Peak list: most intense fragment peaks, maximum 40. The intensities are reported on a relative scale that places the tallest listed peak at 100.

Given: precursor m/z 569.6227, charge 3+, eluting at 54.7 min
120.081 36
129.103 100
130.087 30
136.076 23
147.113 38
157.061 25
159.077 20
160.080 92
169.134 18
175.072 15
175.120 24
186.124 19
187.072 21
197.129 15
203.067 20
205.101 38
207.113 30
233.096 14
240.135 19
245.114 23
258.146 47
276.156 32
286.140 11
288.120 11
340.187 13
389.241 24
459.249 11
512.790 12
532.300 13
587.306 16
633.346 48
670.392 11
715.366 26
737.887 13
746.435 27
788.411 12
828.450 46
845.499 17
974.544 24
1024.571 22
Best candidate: MTGEEGKEVITE(me)IEK
How sure: 0.90
Lower-ranked matches: none
Backbone bonds with an ion: 10 of 14
Taxon: Homo sapiens
Neutral mass: 1705.846 Da
Order not shown by the fragments: G3-K7
Peak assignments:
m/z 147.113: y(1)
m/z 276.156: y(2)
m/z 389.241: y(3)
m/z 532.300: y(4)
m/z 633.346: y(5)
m/z 746.435: y(6)
m/z 845.499: y(7)
m/z 974.544: y(8)
m/z 737.887: y(13)²⁺
m/z 788.411: y(14)²⁺
m/z 233.096: b(2)
m/z 129.103: y(1)-H2O
m/z 130.087: y(1)-NH3
m/z 258.146: y(2)-H2O
m/z 205.101: a(2)
m/z 288.120: int TGE

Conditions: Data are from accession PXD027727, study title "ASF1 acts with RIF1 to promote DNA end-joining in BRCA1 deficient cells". Biological source: Homo sapiens. Conditions of this sample: strain: HEK293T; material: cells; genotype: SFB tag knock-in at endogenous RIF1 N-terminus; treatment: bait: SFB-RIF1; extract: soluble fraction, tandem affinity purification. Proteolysis was carried out with trypsin. Spectra were acquired by HCD fragmentation; the instrument was Q Exactive HF.